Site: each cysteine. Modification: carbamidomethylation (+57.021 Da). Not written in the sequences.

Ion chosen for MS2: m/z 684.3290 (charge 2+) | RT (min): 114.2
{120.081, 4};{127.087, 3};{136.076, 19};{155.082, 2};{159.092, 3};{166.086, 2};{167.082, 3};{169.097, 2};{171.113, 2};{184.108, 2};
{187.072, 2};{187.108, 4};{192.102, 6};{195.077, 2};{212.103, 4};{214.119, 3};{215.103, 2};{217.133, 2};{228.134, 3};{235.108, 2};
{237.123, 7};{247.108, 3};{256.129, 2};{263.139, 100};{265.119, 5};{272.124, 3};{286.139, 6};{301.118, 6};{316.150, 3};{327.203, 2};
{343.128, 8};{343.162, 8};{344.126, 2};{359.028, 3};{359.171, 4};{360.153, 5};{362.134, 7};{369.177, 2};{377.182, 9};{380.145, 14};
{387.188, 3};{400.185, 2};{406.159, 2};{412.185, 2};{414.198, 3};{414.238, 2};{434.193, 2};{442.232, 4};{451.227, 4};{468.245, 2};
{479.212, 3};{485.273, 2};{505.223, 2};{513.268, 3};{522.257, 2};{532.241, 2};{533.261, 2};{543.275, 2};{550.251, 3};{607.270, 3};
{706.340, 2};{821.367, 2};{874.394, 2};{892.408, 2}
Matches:
1) YTDVAGVDAVNPF (confidence 0.99)
Modifications: none
Formula: C62H90N14O21
Monoisotopic mass: 1366.6405 Da
Mass error: +2.2 ppm
Share of listed intensity explained: 77%
Cleavages seen: 11 of 12
Peptide ends: one end was not made by the enzyme
Residues whose order the peaks leave open: Y1-T2
Fragment ions: immonium F = 120.08, immonium Y = 136.08, y1 = 166.09, internal-VA = 171.11, internal-NP-CO = 184.11, internal-DA = 187.07, internal-DV-CO = 187.11, internal-NP = 212.10, internal-VN = 214.12, internal-DV = 215.10, internal-VAG = 228.13, a2 = 237.12, b2-H2O = 247.11, y2 = 263.14, b2 = 265.12, internal-GVD = 272.12, internal-DVA = 286.14, internal-TDV = 316.15, internal-VAGV = 327.20, internal-DVAG = 343.16, y3-H2O = 359.17, y3-NH3 = 360.15, b3-H2O = 362.13, y3 = 377.18, b3 = 380.15, internal-TDVA = 387.19, internal-DAVN = 400.19, b4 = 479.21, a5 = 522.26, b5-H2O = 532.24, b5 = 550.25, b6 = 607.27, b7 = 706.34, b8 = 821.37, b9-H2O = 874.39, b9 = 892.41

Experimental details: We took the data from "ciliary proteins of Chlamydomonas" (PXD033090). Organism(s): Chlamydomonas reinhardtii. Sample conditions: strain: 21gr (CC-1690, mt+); genotype: wild type; material: cilia. Digestion: trypsin. Instrument = Q Exactive HF; fragmentation = HCD.